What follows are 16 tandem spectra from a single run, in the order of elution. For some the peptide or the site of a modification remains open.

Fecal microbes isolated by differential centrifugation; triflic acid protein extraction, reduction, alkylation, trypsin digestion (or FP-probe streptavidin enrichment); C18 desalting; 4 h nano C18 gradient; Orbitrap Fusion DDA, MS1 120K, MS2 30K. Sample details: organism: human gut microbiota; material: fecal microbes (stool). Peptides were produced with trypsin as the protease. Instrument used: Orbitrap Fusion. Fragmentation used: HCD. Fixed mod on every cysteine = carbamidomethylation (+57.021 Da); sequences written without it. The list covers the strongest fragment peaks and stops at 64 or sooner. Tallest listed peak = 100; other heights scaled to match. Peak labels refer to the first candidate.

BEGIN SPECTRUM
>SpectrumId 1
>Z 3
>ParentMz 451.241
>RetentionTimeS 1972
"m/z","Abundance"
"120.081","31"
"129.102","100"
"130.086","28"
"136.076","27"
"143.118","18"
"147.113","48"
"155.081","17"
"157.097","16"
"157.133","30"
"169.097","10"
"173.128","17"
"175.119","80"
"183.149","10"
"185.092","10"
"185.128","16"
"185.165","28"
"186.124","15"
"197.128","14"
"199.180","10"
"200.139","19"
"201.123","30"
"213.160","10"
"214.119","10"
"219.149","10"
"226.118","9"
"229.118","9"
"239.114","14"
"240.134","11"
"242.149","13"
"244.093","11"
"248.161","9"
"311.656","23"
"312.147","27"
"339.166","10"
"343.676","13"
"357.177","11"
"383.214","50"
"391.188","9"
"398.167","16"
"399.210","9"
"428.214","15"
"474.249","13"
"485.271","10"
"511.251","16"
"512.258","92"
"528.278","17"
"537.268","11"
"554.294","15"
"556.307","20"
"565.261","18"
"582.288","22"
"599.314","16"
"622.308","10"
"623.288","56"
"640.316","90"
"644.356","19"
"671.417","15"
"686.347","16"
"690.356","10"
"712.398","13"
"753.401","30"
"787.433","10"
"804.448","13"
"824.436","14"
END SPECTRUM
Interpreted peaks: none
Possible peptides: unidentified
Precursor neutral mass: 1350.701 Da

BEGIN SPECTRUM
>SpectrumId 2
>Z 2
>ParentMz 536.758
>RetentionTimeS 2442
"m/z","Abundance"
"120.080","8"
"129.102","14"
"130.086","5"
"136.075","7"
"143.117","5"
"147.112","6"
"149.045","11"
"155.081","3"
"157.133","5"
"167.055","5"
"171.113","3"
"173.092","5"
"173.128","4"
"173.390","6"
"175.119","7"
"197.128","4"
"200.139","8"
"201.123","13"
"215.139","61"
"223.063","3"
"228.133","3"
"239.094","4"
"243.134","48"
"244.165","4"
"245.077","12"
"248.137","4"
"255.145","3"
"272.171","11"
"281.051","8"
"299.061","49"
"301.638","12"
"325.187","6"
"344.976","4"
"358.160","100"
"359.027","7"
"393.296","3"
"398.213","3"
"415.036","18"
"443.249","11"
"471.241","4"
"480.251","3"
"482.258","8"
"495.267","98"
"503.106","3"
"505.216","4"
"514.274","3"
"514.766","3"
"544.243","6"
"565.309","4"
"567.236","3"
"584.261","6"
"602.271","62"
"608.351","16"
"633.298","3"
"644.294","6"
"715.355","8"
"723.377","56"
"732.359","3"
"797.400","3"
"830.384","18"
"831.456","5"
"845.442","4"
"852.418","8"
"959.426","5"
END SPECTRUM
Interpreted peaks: y1 +R 175.119 | y2 +P 272.171 | y5 +P[Oxidation]GC 602.271 | y5^2 301.638 | y6 +L 715.355 | y7 +D 830.384 | y8 +E 959.426 | b2 +LE 243.134 | b3 +D 358.160 | b4 +L 471.241 | y2-NH3 255.145 | a2 215.139 | a4 443.249 | internal ED 245.077
Possible peptides:
#1 LEDLP[Oxidation]GCPR [about even]
Precursor neutral mass: 1071.501 Da

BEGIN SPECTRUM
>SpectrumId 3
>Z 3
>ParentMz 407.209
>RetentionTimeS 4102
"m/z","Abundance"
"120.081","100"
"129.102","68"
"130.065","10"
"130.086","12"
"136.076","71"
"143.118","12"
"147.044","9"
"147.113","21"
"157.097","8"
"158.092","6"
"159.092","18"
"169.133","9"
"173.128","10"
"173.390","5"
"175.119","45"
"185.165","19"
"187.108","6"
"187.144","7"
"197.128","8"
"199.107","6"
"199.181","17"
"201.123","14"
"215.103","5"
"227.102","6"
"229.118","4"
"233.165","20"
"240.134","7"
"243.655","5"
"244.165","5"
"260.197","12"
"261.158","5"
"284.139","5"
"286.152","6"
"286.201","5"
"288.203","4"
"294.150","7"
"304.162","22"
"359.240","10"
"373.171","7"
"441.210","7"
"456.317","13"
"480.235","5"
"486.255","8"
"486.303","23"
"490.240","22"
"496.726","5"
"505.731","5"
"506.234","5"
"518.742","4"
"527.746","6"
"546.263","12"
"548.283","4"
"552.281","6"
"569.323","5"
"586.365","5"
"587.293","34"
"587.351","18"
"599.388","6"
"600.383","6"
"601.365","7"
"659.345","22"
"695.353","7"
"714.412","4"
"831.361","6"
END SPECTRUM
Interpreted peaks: none
Possible peptides: no reliable match
Precursor neutral mass: 1218.605 Da

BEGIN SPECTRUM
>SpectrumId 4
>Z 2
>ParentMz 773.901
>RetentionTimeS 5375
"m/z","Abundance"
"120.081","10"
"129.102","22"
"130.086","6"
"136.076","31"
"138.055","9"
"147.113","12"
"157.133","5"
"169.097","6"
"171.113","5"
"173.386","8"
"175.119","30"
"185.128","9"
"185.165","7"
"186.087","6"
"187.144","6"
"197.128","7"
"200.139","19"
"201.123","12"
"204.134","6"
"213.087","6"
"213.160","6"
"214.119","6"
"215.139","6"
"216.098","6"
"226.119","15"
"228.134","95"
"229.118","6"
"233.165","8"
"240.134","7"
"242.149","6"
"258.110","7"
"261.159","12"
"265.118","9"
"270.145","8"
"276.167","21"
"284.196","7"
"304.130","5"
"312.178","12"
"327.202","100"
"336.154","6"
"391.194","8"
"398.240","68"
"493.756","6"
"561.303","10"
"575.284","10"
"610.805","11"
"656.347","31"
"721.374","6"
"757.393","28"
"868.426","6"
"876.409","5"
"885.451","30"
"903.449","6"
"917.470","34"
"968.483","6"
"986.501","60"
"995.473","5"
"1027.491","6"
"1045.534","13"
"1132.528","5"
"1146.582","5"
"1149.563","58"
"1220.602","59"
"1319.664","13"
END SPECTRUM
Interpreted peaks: y1 +R 175.119 | y2 +H 312.178 | y6 656.347 | y7 +T 757.393 | y8 +Q 885.451 | y9 +T 986.501 | y9^2 493.756 | y10 +Y 1149.563 | y10^2 575.284 | y11 +A 1220.602 | y11^2 610.805 | y12 +V 1319.664 | b2 +[Carbamyl]-AI 228.134 | b3 +V 327.202 | b4 +A 398.240 | b5 +Y 561.303 | y8-NH3 868.426 | y9-H2O 968.483 | y10-NH3 1132.528 | a2 200.139 | internal VA 171.113 | internal IV-CO 185.165 | internal TV 201.123 | internal IV 213.160 | internal YT 265.118 | internal IVA 284.196 | internal AYT 336.154 | imm. Y 136.076
Possible peptides:
#1 [Carbamyl]-AIVAYTQTGSTVHR [highly likely]
Precursor neutral mass: 1545.787 Da

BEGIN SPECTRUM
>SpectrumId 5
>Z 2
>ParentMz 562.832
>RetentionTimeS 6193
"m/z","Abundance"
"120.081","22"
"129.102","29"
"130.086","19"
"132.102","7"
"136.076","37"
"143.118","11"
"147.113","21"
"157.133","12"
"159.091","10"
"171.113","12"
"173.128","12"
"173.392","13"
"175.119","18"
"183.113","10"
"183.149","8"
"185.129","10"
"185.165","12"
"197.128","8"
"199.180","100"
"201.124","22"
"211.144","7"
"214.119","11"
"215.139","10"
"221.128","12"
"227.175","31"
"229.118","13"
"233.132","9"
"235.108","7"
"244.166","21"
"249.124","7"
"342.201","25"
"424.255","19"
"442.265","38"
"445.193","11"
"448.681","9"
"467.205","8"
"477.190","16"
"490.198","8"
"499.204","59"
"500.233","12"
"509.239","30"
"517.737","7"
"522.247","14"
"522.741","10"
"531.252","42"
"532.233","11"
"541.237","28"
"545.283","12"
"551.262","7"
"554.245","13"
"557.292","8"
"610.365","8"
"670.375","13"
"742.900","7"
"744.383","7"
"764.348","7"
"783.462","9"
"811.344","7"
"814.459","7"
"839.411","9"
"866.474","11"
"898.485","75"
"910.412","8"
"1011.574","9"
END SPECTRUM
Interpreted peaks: none
Possible peptides: none found
Precursor neutral mass: 1123.649 Da

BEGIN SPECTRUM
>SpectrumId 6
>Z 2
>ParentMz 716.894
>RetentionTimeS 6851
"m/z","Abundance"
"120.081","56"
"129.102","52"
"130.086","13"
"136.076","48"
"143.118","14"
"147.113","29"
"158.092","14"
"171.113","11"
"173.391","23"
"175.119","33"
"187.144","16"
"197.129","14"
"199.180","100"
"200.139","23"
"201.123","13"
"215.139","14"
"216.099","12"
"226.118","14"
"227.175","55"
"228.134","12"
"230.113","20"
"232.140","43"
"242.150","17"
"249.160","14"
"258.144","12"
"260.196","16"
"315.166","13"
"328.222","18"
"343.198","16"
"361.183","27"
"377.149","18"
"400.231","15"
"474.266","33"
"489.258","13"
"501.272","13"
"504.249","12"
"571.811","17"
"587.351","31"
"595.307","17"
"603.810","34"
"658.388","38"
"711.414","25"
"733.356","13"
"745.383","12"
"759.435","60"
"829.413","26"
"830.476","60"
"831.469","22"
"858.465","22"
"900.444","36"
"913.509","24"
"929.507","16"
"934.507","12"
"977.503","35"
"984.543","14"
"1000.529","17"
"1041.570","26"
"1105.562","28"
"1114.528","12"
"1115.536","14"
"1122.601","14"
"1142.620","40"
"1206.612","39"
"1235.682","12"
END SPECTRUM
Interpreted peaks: none
Possible peptides: unassigned
Precursor neutral mass: 1431.773 Da

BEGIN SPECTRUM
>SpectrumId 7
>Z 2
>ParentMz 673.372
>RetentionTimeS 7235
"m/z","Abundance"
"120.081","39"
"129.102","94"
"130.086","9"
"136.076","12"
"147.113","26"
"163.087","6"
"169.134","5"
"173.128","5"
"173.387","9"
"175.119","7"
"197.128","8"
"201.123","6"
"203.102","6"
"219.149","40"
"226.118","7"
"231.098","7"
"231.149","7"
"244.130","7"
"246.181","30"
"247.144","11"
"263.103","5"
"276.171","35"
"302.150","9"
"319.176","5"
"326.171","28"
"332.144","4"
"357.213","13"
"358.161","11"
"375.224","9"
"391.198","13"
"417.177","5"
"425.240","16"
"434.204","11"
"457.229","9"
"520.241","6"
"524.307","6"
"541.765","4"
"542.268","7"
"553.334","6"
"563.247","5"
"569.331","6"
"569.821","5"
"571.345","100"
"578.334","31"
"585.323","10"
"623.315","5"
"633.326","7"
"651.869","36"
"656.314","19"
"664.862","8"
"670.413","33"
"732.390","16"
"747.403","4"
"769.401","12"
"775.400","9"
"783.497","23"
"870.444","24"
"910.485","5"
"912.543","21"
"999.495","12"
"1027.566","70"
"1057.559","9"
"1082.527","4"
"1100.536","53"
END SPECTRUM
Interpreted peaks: y1 +K 147.113 | y2 +V 246.181 | y3 +E 375.224 | y5 +PV 571.345 | y6 +V 670.413 | y7 +I 783.497 | y8 +E 912.543 | y9 +D 1027.566 | y10^2 +K 578.334 | b2 +[Carbamyl]-FK 319.176 | b3 +D 434.204 | b4 +E 563.247 | b6 +IV 775.400 | y1-H2O 129.102 | y1-NH3 130.086 | y3-H2O 357.213 | y5-H2O 553.334 | y10-H2O^2 569.331 | y10-NH3^2 569.821 | b2-NH3 302.150 | b3-NH3 417.177 | b9-NH3^2 542.268 | a1 163.087 | a6 747.403 | prec-NH3^2 664.862 | internal VP-CO 169.134 | internal VP 197.128 | internal KD 244.130 | internal PVE 326.171 | internal DEI 358.161 | internal VPVE 425.240 | internal DEIV 457.229 | imm. F 120.081
Possible peptides:
#1 [Carbamyl]-FKDEIVPVEVK [highly likely]
Precursor neutral mass: 1344.729 Da

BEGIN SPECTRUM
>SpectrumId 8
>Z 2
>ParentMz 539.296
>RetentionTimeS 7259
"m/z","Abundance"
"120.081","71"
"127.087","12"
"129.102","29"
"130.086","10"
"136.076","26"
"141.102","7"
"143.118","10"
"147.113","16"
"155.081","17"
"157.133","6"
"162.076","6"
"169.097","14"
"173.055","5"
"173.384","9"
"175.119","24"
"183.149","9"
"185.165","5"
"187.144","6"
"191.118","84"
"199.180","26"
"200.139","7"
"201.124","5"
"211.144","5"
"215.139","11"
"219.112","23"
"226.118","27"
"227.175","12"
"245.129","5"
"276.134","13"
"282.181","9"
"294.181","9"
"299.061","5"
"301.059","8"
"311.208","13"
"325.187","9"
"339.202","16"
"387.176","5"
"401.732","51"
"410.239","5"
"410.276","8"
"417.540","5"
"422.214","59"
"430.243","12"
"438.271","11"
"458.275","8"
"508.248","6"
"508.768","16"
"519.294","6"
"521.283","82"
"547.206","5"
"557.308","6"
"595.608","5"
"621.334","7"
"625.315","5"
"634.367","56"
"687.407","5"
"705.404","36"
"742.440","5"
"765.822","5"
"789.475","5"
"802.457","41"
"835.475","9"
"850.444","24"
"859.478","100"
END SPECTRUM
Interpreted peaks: y1 +R 175.119 | y3 +GW[Trp->Kynurenin] 422.214 | y4 +V 521.283 | y5 +L 634.367 | y6 +A 705.404 | y7 +P 802.457 | y7^2 401.732 | y8 +G 859.478 | y8^2 430.243 | b2 +AF 219.112 | b3 +G 276.134 | b6 +PAL 557.308 | a2 191.118 | internal GP-CO 127.087 | internal PA-CO 141.102 | internal GP 155.081 | internal PA 169.097 | internal GPA 226.118 | internal PAL 282.181 | internal GPAL 339.202 | internal PALVG 438.271 | imm. F 120.081
Possible peptides:
#1 AFGPALVGW[Trp->Kynurenin]R [highly likely]
Precursor neutral mass: 1076.577 Da

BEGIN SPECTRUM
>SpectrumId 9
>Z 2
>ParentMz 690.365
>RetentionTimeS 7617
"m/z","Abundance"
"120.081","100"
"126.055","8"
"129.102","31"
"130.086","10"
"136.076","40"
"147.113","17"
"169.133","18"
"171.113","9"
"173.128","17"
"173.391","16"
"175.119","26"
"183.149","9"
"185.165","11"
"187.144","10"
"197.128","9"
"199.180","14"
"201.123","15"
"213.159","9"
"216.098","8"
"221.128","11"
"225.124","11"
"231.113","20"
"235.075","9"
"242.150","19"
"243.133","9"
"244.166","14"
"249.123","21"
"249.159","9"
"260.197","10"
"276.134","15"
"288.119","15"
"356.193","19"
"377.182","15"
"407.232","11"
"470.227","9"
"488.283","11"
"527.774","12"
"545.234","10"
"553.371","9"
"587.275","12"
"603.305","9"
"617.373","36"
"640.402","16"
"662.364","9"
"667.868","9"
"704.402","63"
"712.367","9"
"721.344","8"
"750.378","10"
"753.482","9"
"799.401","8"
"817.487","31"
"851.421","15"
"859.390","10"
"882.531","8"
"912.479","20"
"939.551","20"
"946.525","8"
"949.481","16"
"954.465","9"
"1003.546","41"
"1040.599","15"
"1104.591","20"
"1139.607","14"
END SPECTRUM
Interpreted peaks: none
Possible peptides: not identified
Precursor neutral mass: 1378.715 Da

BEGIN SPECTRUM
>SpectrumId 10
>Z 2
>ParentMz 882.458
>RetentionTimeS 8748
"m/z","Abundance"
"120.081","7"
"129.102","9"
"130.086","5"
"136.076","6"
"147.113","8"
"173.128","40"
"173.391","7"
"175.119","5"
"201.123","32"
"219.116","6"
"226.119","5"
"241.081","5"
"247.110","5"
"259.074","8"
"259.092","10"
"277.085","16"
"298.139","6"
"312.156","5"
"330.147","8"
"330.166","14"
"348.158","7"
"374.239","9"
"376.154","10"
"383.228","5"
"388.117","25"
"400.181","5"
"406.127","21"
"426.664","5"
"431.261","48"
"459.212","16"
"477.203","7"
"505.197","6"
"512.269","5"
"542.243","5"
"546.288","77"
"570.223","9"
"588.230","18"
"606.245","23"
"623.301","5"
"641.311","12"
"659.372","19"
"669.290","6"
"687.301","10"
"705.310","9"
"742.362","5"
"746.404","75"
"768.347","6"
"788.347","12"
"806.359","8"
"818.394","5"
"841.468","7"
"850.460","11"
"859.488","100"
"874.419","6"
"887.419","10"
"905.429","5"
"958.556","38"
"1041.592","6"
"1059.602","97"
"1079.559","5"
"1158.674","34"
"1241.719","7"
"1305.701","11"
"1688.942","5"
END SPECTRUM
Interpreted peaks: y1 +K 147.113 | y4 +GGI 374.239 | y5 +G 431.261 | y6 +D 546.288 | y7 +I 659.372 | y8 +S 746.404 | y9 +L 859.488 | y10 +V 958.556 | y11 +T 1059.602 | y12 +V 1158.674 | y13 +M[Oxidation] 1305.701 | b2 +SL 201.123 | b3 +E 330.166 | b4 +E 459.212 | b5 +M[Oxidation] 606.245 | b6 +V 705.310 | b7 +T 806.359 | b8 +V 905.429 | y1-H2O 129.102 | y1-NH3 130.086 | y11-H2O 1041.592 | b3-H2O 312.156 | b5-CH4SO 542.243 | b5-H2O 588.230 | b6-CH4SO 641.311 | b6-H2O 687.301 | b7-CH4SO 742.362 | b7-H2O 788.347 | b8-H2O 887.419 | a2 173.128 | prec-CH4SO^2 850.460 | internal M[Oxidation]V-CO 219.116 | internal EE-H2O 241.081 | internal M[Oxidation]V 247.110 | internal EM[Oxidation]-H2O 259.074 | internal EE 259.092 | internal EM[Oxidation] 277.085 | internal M[Oxidation]VT-H2O 330.147 | internal M[Oxidation]VT 348.158 | internal EM[Oxidation]V 376.154 | internal EEM[Oxidation]-H2O 388.117 | internal EEM[Oxidation] 406.127 | internal EM[Oxidation]VT 477.203 | internal EEM[Oxidation]V 505.197
Possible peptides:
#1 SLEEM[Oxidation]VTVLSIDGGGIK [almost certain]
Precursor neutral mass: 1762.901 Da

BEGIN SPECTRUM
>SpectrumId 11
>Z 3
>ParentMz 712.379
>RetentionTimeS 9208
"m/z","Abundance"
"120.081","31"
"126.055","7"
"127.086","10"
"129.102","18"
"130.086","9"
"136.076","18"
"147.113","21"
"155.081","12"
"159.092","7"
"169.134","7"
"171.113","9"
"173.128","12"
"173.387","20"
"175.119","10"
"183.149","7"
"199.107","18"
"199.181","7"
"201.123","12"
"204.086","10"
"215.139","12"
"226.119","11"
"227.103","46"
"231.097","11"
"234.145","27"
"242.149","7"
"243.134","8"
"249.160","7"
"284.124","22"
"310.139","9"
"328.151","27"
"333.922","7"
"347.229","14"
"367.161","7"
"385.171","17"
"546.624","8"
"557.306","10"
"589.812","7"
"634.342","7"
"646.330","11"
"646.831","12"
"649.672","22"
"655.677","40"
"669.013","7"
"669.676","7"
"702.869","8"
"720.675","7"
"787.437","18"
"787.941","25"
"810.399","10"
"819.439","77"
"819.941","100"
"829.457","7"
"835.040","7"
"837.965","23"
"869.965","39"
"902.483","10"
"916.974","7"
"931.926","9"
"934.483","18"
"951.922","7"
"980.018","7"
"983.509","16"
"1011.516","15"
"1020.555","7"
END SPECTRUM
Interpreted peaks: y1 +K 147.113 | y2 +S 234.145 | y3 +L 347.229 | y14^2 819.439 | y15^2 +T 869.965 | y16^2 +E 934.483 | y17^3 +P 655.677 | y18^2 +G 1011.516 | b2 +LG 171.113 | y1-H2O 129.102 | y1-NH3 130.086 | y4-NH3^2 201.123 | y14-CH4SO^2 787.437 | y15-CH4SO^2 837.965 | y16-CH4SO^2 902.483 | internal GPE 284.124 | internal PET-H2O 310.139 | internal PET 328.151 | internal GPET 385.171 | imm. F 120.081 | imm. Y 136.076 | y14-CH4SO^2 iso1 787.941 | y14^2 iso1 819.941
Possible peptides:
#1 LGPETPLAM[Oxidation]DRFPYLALSK [less likely]
Precursor neutral mass: 2134.115 Da

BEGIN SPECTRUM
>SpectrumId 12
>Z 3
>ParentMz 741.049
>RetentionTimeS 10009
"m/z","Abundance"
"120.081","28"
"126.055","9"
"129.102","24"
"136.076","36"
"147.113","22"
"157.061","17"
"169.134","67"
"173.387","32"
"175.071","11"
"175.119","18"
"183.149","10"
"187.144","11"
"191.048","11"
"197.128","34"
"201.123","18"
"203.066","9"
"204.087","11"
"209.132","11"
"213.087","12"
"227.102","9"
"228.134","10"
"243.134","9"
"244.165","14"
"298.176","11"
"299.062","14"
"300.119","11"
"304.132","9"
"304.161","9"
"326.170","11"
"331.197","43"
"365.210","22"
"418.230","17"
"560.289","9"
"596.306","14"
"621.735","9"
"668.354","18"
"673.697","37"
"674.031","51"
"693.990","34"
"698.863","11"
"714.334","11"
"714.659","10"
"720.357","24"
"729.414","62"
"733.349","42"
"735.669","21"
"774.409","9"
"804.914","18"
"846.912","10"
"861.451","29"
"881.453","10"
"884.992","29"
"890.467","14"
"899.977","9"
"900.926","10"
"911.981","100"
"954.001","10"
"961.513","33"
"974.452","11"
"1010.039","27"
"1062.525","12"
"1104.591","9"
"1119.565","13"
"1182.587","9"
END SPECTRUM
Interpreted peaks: y1 +K 147.113 | y3 +PS 331.197 | y4 +S 418.230 | y7 +PTI 729.414 | y7^2 365.210 | y11 1119.565 | y11^2 560.289 | y15^2 804.914 | y16^2 +L 861.451 | y17^2 +T 911.981 | y18^2 +V 961.513 | y19^2 +P 1010.039 | y19^3 673.697 | b2 +SD 203.066 | b3 +P 300.119 | y1-H2O 129.102 | a2 175.071 | internal PVT 298.176 | imm. Y 136.076 | y19^3 iso1 674.031
Possible peptides:
#1 SDPVTLNVLYGPDVPTISPSK + a sodium ion in place of a proton (+21.982 Da) (site open) [highly likely]
Precursor neutral mass: 2220.125 Da

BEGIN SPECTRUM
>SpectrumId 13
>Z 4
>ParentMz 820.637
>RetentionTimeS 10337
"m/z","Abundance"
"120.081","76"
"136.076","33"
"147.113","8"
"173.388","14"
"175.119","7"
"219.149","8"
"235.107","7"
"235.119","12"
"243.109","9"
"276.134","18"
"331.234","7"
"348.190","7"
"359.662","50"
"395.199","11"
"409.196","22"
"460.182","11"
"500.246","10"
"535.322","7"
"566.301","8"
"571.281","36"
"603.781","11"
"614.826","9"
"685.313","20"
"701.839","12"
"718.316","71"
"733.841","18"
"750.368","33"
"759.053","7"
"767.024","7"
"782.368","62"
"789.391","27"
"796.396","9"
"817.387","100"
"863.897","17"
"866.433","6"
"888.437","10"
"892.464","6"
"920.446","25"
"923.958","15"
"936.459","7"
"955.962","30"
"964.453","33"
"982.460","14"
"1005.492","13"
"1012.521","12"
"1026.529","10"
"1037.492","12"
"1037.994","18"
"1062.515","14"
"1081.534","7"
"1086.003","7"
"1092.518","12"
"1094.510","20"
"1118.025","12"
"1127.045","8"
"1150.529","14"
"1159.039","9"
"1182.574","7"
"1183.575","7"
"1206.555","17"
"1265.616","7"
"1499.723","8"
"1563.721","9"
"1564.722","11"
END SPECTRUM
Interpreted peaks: y1 +K 147.113 | y3 +AL 331.234 | y5 +GF 535.322 | y13^2 733.841 | y14 +P 1563.721 | y14^2 782.368 | y15^2 +Y 863.897 | y16^2 +L 920.446 | y17^2 +A 955.962 | y18^2 +Y 1037.492 | y19^2 +N 1094.510 | b4 500.246 | b5 +A 571.281 | b6 +M[Oxidation] 718.316 | b6^2 359.662 | b7 +V 817.387 | b7^2 409.196 | b8 +F 964.453 | b9 +Q 1092.518 | b10 +N 1206.555 | b10^2 603.781 | b11^2 +Y 685.313 | y19-NH3^2 1086.003 | a7 789.391 | a8 936.459 | internal YA 235.107 | internal PH 235.119 | internal QN 243.109 | internal FQ 276.134 | internal YAL 348.190 | imm. F 120.081 | imm. Y 136.076 | y18^2 iso1 1037.994 | y14 iso1 1564.722
Possible peptides:
#1 DRDIAM[Oxidation]VFQNYALYPHMTVADNM[Dioxidation]GFALK [about even]
#2 DRDIAM[Oxidation]VFQNYALYPHM[Dioxidation]TVADNMGFALK [about even]
Precursor neutral mass: 3278.519 Da

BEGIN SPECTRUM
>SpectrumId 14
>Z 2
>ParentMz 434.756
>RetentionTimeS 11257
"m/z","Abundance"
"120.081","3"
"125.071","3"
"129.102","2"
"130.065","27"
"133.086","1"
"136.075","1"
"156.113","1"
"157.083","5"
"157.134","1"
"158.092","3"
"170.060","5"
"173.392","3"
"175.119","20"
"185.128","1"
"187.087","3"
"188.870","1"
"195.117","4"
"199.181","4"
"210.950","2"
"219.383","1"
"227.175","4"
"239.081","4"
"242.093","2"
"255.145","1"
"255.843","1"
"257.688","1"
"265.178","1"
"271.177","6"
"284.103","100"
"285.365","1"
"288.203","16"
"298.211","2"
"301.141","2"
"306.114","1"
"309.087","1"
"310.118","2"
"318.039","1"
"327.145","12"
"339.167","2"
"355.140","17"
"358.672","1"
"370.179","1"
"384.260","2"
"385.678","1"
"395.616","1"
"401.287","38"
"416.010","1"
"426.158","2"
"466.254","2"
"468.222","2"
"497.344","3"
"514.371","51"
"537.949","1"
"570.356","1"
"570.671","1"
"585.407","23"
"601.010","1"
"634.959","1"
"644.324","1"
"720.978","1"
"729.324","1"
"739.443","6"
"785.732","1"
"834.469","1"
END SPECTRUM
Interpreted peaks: y1 +R 175.119 | y2 +L 288.203 | y3 +L 401.287 | y4 +L 514.371 | y4^2 257.688 | y5 +A 585.407 | b2 +WN[Ammonia-loss] 284.103 | b3 +A 355.140 | b4 +L 468.222 | y1-NH3 158.092 | y2-NH3 271.177 | y3-NH3 384.260 | y4-NH3 497.344 | a3 327.145 | internal AL-CO 157.134 | internal AL 185.128 | internal LL-CO 199.181 | internal LL 227.175 | internal ALL 298.211
Possible peptides:
#1 WN[Ammonia-loss]ALLLR [more likely than not]
Precursor neutral mass: 867.497 Da

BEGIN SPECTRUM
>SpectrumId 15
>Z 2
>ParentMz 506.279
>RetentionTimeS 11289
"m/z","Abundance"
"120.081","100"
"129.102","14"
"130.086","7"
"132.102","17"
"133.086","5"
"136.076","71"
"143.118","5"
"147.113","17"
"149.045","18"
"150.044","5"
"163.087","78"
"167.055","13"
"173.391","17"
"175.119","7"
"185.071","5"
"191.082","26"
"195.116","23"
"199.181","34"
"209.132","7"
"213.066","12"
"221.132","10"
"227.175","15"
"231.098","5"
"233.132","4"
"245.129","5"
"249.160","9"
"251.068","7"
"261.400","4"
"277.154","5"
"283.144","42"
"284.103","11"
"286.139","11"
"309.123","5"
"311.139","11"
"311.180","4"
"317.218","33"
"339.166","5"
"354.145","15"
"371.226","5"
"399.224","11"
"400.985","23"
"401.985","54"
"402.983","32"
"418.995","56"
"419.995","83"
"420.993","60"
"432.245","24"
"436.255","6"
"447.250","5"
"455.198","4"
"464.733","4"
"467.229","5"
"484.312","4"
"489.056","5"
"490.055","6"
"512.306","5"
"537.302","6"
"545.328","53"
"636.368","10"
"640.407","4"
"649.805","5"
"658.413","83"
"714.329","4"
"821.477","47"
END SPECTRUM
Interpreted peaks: y1 +K 147.113 | y3 +GI 317.218 | y4 +D 432.245 | y5 +I 545.328 | y6 +I 658.413 | y7 +Y 821.477 | b1 +[Carbamyl]-F 191.082 | b2 +Y 354.145 | b3 +I 467.229 | y1-H2O 129.102 | y1-NH3 130.086 | y6-H2O 640.407 | a1 163.087 | internal II-CO 199.181 | internal II 227.175 | internal YI-CO 249.160 | internal YI 277.154 | internal IDG 286.139 | internal IIDG 399.224 | imm. F 120.081 | imm. Y 136.076
Possible peptides:
#1 [Carbamyl]-FYIIDGIK [highly likely]
Precursor neutral mass: 1010.543 Da

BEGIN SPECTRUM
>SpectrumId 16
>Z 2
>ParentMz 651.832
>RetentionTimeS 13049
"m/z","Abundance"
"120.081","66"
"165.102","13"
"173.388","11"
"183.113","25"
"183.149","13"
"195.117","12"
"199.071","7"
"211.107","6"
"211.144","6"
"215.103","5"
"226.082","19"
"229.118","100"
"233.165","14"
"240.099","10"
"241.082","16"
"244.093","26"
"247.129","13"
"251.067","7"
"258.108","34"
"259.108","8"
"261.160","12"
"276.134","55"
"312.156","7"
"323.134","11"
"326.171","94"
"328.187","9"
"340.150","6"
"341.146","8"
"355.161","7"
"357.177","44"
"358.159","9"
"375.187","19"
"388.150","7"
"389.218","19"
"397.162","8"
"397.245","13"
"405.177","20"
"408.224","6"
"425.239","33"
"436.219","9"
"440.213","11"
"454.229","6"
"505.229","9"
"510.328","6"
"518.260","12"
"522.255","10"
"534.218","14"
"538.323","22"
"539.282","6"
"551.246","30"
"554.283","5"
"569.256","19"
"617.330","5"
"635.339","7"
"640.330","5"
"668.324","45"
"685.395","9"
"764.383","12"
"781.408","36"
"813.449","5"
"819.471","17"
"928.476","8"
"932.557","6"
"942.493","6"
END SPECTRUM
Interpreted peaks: y2 +EV 247.129 | y3 +Q 375.187 | y4 +F 522.255 | y5 +L 635.339 | b2 +EN 244.093 | b3 +P 341.146 | b4 +L 454.229 | b5 +D 569.256 | b6 +V 668.324 | b7 +L 781.408 | b8 +F 928.476 | y2-H2O 229.118 | y3-H2O 357.177 | y3-NH3 358.159 | y4-NH3 505.229 | y5-H2O 617.330 | b2-H2O 226.082 | b3-H2O 323.134 | b4-H2O 436.219 | b5-H2O 551.246 | b7-NH3 764.383 | a6 640.330 | internal PL-CO 183.149 | internal PL 211.144 | internal DV 215.103 | internal LF-CO 233.165 | internal QE-H2O 240.099 | internal QE 258.108 | internal LF 261.160 | internal FQ 276.134 | internal PLD 326.171 | internal LDV 328.187 | internal LFQ 389.218 | internal FQE 405.177 | internal PLDV 425.239 | internal NPLD 440.213 | internal LFQE 518.260 | internal PLDVL 538.323 | internal PLDVLF 685.395 | imm. F 120.081
Possible peptides:
#1 ENPLDVLFQEV [almost certain]
Precursor neutral mass: 1301.649 Da